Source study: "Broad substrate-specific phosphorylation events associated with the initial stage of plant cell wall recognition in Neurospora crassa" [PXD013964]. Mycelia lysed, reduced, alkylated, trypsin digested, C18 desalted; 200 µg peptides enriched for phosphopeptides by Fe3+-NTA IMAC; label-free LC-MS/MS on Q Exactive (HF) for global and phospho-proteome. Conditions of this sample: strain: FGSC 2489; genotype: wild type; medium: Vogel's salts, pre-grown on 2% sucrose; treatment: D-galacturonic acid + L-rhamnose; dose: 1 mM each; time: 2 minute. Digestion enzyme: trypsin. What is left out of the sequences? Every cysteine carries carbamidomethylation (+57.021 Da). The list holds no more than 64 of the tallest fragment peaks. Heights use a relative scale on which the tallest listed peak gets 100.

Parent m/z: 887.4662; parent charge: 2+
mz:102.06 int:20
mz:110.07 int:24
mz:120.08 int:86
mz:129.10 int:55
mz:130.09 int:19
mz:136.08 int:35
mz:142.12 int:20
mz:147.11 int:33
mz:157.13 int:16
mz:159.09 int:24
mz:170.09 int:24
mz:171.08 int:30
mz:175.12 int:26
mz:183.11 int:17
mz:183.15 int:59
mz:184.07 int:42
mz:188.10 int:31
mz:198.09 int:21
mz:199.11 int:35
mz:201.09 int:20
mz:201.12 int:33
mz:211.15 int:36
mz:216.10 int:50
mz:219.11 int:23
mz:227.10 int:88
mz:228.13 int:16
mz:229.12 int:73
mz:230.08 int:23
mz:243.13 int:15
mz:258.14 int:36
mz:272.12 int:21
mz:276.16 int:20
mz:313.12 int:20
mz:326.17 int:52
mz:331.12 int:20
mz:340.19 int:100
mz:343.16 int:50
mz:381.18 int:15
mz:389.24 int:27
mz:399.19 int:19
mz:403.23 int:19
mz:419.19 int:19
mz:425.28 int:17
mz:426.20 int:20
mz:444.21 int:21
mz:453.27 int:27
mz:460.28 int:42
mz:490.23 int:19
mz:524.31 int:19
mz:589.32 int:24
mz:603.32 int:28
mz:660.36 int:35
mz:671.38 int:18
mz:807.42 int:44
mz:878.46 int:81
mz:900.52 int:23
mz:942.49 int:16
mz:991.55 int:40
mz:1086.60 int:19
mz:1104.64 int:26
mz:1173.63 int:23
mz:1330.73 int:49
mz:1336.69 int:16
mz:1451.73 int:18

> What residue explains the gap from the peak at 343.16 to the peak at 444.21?
The gap is 101.05, which matches threonine (T), residue mass 101.05.

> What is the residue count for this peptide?
16 residues.

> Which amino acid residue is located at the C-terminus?
K = lysine.

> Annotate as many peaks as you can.
147.11 -> y1, 276.16 -> y2, 389.24 -> y3, 460.28 -> y4, 589.32 -> y5, 660.36 -> y6, 807.42 -> y7, 878.46 -> y8, 991.55 -> y9, 1104.64 -> y10, 1330.73 -> y12, 229.12 -> b2, 343.16 -> b3, 444.21 -> b4, 129.10 -> y1-H2O, 130.09 -> y1-NH3, 258.14 -> y2-H2O, 426.20 -> b4-H2O, 201.12 -> a2, 272.12 -> internal AEA, 313.12 -> internal DNT-H2O, 331.12 -> internal DNT, 340.19 -> internal PEL, 403.23 -> internal IAFA, 419.19 -> internal AFAE, 453.27 -> internal PELI, 524.31 -> internal PELIA, 671.38 -> internal PELIAF, 102.06 -> imm(E), 120.08 -> imm(F)

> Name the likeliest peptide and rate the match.
LDNTPELIAFAEALEK
Confidence in the match: 99%
Alternative assignments: -

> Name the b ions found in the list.
b2, b3 and b4.